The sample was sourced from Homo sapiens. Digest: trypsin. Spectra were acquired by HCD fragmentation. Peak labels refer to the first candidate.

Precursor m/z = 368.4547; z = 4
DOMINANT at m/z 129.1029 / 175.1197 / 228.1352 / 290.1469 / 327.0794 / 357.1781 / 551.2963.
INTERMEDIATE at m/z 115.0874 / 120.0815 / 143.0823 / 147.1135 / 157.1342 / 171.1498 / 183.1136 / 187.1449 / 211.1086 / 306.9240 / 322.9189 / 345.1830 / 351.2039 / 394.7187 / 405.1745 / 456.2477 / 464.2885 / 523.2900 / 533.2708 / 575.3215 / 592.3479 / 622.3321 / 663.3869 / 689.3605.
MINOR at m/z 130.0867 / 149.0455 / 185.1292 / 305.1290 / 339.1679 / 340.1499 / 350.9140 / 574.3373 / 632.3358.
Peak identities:
ion	m/z
y1	175.1197
y2	290.1469
y3	405.1745
y4	533.2708
y5	632.3358
y6	689.3605
y6++	345.1830
y7++	394.7187
y11++	622.3321
b2	228.1352
b3	357.1781
b4	456.2477
b2-NH3	211.1086
b3-H2O	339.1679
b3-NH3	340.1499
Peptide call: VQEVQVVGVKDDR
How sure: 99%
Cleavages seen: 10 of 12
Source protein: Medium-chain acyl-CoA ligase ACSF2, mitochondrial (ACSF2, Q96CM8)